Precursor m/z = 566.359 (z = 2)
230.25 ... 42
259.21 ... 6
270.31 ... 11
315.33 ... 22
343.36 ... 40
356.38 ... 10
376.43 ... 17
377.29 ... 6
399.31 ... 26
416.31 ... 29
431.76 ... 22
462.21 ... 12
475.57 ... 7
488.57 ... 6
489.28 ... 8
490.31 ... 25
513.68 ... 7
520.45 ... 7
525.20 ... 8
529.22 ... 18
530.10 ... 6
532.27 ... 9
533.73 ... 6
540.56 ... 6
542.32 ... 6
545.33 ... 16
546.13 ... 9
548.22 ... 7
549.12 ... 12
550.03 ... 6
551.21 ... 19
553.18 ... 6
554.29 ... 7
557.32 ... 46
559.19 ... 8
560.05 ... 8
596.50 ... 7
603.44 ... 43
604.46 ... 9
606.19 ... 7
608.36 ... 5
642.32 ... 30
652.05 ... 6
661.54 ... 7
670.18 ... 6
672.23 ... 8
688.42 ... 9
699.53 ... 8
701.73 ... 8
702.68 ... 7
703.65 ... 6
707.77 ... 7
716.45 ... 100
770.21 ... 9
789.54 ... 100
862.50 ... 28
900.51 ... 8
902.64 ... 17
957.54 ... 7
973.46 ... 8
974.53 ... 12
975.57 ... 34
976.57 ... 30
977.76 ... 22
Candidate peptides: {"[TMT6plex]-IFLLPSGR": "99%"}
PTMs: a TMT 6/10/11-plex tag on the N-terminus; Calculated monoisotopic mass: 1130.7015 Da; Share of listed intensity explained: 47%; From protein: Aspartate aminotransferase (PAPYR_930, A0ABQ8UXL7); Measured neutral mass: 1130.703 Da
Explained peaks: a1 315.33 | b1 343.36 | y4 416.31 | a2 462.21 | b2 490.31 | y5 529.22 | y5+i 530.10 | precursor-H2O²⁺ 557.32 | b3 603.44 | b3+i 604.46 | y6 642.32 | b4 716.45 | y7 789.54 | b6 900.51 | b7 957.54

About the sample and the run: The origin of the sample is Paratrimastix pyriformis. Sample details: material: cells; tmt channels: differential centrifugation subcellular fractions (LOPIT). Proteins were subjected to digestion with trypsin. Instrument: Orbitrap Fusion (fragmentation by CID). Expect fragment mass errors of up to 0.5 m/z.